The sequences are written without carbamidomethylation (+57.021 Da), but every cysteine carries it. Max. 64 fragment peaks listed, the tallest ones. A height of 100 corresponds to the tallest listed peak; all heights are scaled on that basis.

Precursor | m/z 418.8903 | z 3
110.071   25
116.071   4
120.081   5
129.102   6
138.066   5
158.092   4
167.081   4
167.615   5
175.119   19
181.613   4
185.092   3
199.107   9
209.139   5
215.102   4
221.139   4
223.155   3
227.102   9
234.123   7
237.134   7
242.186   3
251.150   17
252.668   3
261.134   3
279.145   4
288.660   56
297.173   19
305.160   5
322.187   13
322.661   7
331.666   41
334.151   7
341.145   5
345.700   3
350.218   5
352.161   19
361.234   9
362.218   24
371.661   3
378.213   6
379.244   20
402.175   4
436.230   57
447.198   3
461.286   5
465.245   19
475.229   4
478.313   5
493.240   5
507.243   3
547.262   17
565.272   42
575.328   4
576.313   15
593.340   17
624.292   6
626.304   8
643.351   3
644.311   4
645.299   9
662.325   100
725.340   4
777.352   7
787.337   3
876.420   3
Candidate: KLHVDPENFR, firm
Modifications: none
Formula: C56H87N17O16
Explained intensity: 86%
Bond coverage: 8 of 9
Cleavage: one end was not made by the enzyme
Order not fixed by the main ion series: K1-L2
Peak labels:
110.071   25 [immonium H]
116.071   4 [unassigned]
120.081   5 [immonium F]
129.102   6 [unassigned]
138.066   5 [unassigned]
158.092   4 [y1-NH3]
167.081   4 [unassigned]
167.615   5 [unassigned]
175.119   19 [y1]
181.613   4 [b3-NH3++]
185.092   3 [unassigned]
199.107   9 [internal PE-CO]
209.139   5 [internal HV-CO]
215.102   4 [internal VD]
221.139   4 [unassigned]
223.155   3 [internal LH-CO]
227.102   9 [internal PE]
234.123   7 [unassigned]
237.134   7 [internal HV]
242.186   3 [b2]
251.150   17 [internal LH]
252.668   3 [unassigned]
261.134   3 [unassigned]
279.145   4 [unassigned]
288.660   56 [b5-NH3++]
297.173   19 [b5++]
305.160   5 [y2-NH3]
322.187   13 [y2]
322.661   7 [y5-H2O++]
331.666   41 [y5++]
334.151   7 [unassigned]
341.145   5 [internal PEN]
345.700   3 [b6++]
350.218   5 [internal LHV]
352.161   19 [internal HVD]
361.234   9 [b3-H2O]
362.218   24 [b3-NH3]
371.661   3 [unassigned]
378.213   6 [unassigned]
379.244   20 [b3]
402.175   4 [unassigned]
436.230   57 [y3]
447.198   3 [unassigned]
461.286   5 [b4-NH3]
465.245   19 [internal LHVD]
475.229   4 [unassigned]
478.313   5 [b4]
493.240   5 [unassigned]
507.243   3 [y8++]
547.262   17 [y4-H2O]
565.272   42 [y4]
575.328   4 [b5-H2O]
576.313   15 [b5-NH3]
593.340   17 [b5]
624.292   6 [unassigned]
626.304   8 [unassigned]
643.351   3 [unassigned]
644.311   4 [y5-H2O]
645.299   9 [y5-NH3]
662.325   100 [y5]
725.340   4 [unassigned]
777.352   7 [y6]
787.337   3 [unassigned]
876.420   3 [y7]

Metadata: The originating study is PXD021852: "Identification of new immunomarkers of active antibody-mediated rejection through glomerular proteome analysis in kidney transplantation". Material from Homo sapiens was analysed. Recorded for this sample: material: laser-microdissected glomeruli from FFPE kidney allograft biopsy. The digestion used trypsin. The instrument in this experiment was Orbitrap Fusion Lumos.